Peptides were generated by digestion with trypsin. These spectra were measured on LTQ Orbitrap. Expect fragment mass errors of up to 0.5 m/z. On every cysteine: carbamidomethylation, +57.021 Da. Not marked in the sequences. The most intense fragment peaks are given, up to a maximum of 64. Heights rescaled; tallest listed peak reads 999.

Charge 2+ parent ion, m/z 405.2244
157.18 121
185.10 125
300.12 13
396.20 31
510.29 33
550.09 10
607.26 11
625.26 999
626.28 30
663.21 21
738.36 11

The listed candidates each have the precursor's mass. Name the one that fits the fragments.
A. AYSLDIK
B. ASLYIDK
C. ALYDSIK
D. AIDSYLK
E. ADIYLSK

Option D, AIDSYLK. The counts of b and y ions that match are 3 for A, 2 for B, 5 for C, 7 for D and 4 for E.

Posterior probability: 99%
Explained peaks: {"y4": 510.29, "y5 +D": 625.26, "y6 +I": 738.36, "b2 +AI": 185.10, "b3 +D": 300.12, "b6 +SYL": 663.21, "y5-H2O": 607.26, "a2": 157.18, "prec-H2O 2+": 396.20, "y5 13C": 626.28}